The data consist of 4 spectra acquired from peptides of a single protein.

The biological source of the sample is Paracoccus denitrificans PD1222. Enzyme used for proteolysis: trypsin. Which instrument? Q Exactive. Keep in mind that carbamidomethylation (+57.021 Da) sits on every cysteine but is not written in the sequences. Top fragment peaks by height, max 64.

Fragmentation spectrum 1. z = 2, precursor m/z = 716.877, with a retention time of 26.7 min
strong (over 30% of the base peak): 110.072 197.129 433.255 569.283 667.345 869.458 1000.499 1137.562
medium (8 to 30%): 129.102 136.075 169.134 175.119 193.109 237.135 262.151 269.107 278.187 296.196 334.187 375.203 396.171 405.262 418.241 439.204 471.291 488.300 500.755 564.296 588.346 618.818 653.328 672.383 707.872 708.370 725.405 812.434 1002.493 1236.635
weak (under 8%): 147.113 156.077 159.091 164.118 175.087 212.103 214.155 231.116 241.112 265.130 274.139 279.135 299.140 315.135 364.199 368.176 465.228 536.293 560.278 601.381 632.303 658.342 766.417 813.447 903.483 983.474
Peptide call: VPVHMGSHGIGVSR
ID confidence: secure
Peaks accounted for:
869.458,y9
569.283,y11^2
1000.499,y10
667.345,y13^2
197.129,b2
110.072,immonium H
1137.562,y11
433.255,b4
169.134,a2
1236.635,y12
405.262,a4
334.187,int PVH
269.107,int HM
175.119,y1
588.346,y6
418.241,y4
564.296,b5
725.405,y7
812.434,y8
278.187,b3-H2O
237.135,int VH
618.818,y12^2
708.370,precursor-NH3^2
262.151,y2
296.196,b3
500.755,y10^2
707.872,precursor-H2O^2
465.228,int PVHM
368.176,int VHM
983.474,y10-NH3
560.278,y11-H2O^2
241.112,int HM-CO
658.342,y13-H2O^2

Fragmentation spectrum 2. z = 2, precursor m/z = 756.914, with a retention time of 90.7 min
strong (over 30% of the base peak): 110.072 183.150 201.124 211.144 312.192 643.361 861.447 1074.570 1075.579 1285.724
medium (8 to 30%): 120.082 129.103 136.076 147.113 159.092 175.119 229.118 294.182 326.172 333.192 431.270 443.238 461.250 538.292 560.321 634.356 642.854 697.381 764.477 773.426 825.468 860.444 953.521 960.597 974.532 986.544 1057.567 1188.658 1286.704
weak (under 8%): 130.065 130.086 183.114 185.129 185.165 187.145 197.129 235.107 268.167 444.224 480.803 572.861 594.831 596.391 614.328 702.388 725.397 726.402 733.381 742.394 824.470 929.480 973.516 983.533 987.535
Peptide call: DLPLTLYHVQWK
ID confidence: secure
Peaks accounted for:
201.124,a2
312.192,int PLT
110.072,immonium H
1074.570,y8
333.192,y2
147.113,y1
229.118,b2
294.182,int PLT-H2O
860.444,y6
697.381,y5
129.103,y1-H2O
326.172,b3
953.521,b8
560.321,y4
634.356,y10-NH3^2
461.250,y3
159.092,immonium W
642.854,y10^2
443.238,y3-H2O
136.076,immonium Y
973.516,y7
130.086,y1-NH3
444.224,y3-NH3
725.397,int PLTLYH

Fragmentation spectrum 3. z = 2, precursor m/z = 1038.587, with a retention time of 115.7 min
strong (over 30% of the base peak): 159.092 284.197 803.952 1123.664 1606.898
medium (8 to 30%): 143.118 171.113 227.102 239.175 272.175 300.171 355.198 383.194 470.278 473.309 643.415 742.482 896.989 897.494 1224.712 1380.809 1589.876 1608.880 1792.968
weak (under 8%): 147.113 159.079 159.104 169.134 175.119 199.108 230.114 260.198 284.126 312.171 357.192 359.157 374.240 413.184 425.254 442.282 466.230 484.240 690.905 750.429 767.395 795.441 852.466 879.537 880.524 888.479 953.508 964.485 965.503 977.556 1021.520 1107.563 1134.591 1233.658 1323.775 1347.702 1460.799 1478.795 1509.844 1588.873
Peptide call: GIIWPEGVTPFHVGIVNLK
ID confidence: secure
Peaks accounted for:
1606.898,y15
284.197,b3
159.092,immonium W
803.952,y15^2
1123.664,y10
171.113,b2
1224.712,y11
470.278,b4
897.494,y16^2 isotope
896.989,y16^2
643.415,y6
1380.809,y13
383.194,int PEGV
227.102,int PE
143.118,a2
300.171,int IW
1589.876,y15-NH3
272.175,int IW-CO
1792.968,y16
473.309,y4
355.198,int GVTP
742.482,y7
879.537,y8
484.240,int PEGVT
1588.873,y15-H2O
374.240,y3
795.441,y15-NH3^2
284.126,int PEG
888.479,y16-NH3^2
442.282,a4
852.466,b8
1509.844,y14
260.198,y2
199.108,int TP
1323.775,y12
147.113,y1
413.184,int WPE
690.905,y13^2
953.508,b9

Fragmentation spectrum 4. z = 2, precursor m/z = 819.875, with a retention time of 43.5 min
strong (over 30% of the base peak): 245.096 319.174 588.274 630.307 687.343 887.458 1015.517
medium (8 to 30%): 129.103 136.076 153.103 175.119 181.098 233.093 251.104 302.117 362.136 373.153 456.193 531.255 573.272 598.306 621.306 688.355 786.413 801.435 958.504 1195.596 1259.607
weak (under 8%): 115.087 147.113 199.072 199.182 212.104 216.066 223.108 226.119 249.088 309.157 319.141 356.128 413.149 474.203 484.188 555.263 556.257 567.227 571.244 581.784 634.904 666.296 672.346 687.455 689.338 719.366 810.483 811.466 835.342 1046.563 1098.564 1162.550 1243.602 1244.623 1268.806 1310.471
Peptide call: YSEPM[Oxidation]GATVVGPDGSR
ID confidence: secure
Peaks accounted for:
630.307,y13^2
588.274,y6
687.343,y7
887.458,y9
1015.517,y11
319.174,y3
245.096,int PM[Oxidation]
1259.607,y13
786.413,y8
233.093,b2-H2O
136.076,immonium Y
531.255,y5
598.306,y13-CH4SO^2
373.153,int PM[Oxidation]GA
362.136,b3-H2O
175.119,y1
958.504,y10
621.306,y13-H2O^2
251.104,b2
573.272,y12-NH3^2
302.117,int PM[Oxidation]G
1162.550,y12
223.108,a2
581.784,y12^2
474.203,int PM[Oxidation]GAT
571.244,y6-NH3

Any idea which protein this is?
Proline--tRNA ligase (proS, A1B1L0).

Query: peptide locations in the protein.
DLPLTLYHVQWK (127-138), YSEPMGATVVGPDGSR (294-309), VPVHMGSHGIGVSR (310-323), GIIWPEGVTPFHVGIVNLK (337-355).

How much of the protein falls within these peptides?
61 of 450 residues covered (14%).